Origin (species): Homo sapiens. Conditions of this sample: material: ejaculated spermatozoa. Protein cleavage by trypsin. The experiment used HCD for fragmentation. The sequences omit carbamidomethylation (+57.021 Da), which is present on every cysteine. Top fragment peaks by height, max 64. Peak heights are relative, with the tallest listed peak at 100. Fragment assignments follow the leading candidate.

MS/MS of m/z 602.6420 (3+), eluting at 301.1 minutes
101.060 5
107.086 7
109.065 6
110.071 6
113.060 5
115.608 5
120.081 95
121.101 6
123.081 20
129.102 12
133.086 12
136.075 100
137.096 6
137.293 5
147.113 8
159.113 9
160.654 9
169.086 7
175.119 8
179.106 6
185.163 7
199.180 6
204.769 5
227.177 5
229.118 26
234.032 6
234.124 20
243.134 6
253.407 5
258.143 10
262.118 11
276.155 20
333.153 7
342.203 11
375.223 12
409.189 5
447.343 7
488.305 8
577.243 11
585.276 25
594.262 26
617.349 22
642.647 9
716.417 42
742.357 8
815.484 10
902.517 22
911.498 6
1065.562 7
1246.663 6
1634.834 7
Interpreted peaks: [(147.113, "y1"), (276.155, "y2"), (375.223, "y3"), (488.305, "y4"), (617.349, "y5"), (716.417, "y6"), (815.484, "y7"), (902.517, "y8"), (262.118, "b2"), (409.189, "b3"), (594.262, "b5"), (129.102, "y1-H2O"), (258.143, "y2-H2O"), (577.243, "b5-NH3"), (234.124, "a2"), (229.118, "internal VE"), (243.134, "internal EL"), (333.153, "internal FNA"), (342.203, "internal VEL"), (120.081, "imm. F"), (136.075, "imm. Y")]
Possible identities:
1. NFFNAFYSVVELVEK (0.99)
Modifications: none; Formula: C87H124N18O24; Theoretical neutral mass: 1804.9036 Da; Mass error: +0.3 ppm; Matched intensity: 67%; Bond coverage: 11 of 14; Source protein: Ubiquitin thioesterase OTUB2 (OTUB2, Q96DC9); Organism: Homo sapiens; Precursor neutral mass: 1804.904 Da; Residues whose order the peaks leave open: N1-F2, N4-A5, F6-Y7